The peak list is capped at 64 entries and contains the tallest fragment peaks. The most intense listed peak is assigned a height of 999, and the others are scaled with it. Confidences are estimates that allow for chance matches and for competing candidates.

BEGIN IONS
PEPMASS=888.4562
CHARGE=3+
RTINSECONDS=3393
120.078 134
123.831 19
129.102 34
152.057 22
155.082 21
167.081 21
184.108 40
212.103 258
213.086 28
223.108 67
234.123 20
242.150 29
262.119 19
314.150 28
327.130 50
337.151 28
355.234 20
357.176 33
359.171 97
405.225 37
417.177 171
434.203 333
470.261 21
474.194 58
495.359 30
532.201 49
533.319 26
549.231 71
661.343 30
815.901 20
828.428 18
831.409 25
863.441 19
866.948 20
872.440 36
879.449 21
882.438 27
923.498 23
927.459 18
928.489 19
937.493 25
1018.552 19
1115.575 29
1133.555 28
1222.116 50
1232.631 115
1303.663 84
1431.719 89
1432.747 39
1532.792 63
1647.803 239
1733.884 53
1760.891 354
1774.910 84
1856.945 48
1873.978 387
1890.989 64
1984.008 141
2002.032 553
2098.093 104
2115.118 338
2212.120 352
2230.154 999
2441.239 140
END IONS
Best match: GPIHKNQKDDVAQTDLLQIDPNFG
Confidence: confident, 99%
Close rivals: n/a
Mods: none
Bond coverage: 17 of 23
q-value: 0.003
Protein: Amino acid transporter heavy chain SLC3A2 (SLC3A2, P08195)
Location: 262-285
Order not shown by the fragments: G1-P2, I3-H4, N6-D9, F23-G24
Peaks accounted for: y(2) +FG 223.108; y(3) +N 337.151; y(4) +P 434.203; y(5) +D 549.231; b(2) +GP 155.082; b(4) +IH 405.225; b(5) +K 533.319; b(9) 1018.552; b(10) +D 1133.555; b(11) +V 1232.631; b(12) +A 1303.663; b(13) +Q 1431.719; b(14) +T 1532.792; b(15) +D 1647.803; b(16) +L 1760.891; b(17) +L 1873.978; b(17)(2+) 937.493; b(18) +Q 2002.032; b(19) +I 2115.118; b(20) +D 2230.154; b(20)(2+) 1115.575; b(22) +PN 2441.239; y(4)-17 417.177; y(5)-17 532.201; b(15)-17(2+) 815.901; b(16)-17(2+) 872.440; b(17)-17 1856.945; b(17)-18(2+) 928.489; b(18)-18 1984.008; b(19)-17 2098.093; b(20)-18 2212.120; parent-18(3+) 882.438; int PN-28 184.108; int PN 212.103; int DP 213.086; int NF-28 234.123; int LQ 242.150; int NF 262.119; int DPN 327.130; int LLQ 355.234; int QID 357.176; int PNF 359.171; int DLLQ 470.261; int DPNF 474.194; F immonium 120.078

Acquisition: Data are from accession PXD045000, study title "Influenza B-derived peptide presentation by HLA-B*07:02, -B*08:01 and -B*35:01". Species sampled: Homo sapiens. Sample details: strain: C1R.B*35:01; material: B-lymphoblastoid cells; genotype: transfected with HLA-B*35:01; treatment: uninfected; extract: HLA class I peptides immunopurified with W6/32 antibody; fraction: pool 7. Enzyme: none (no digestion step). MS used: Q Exactive.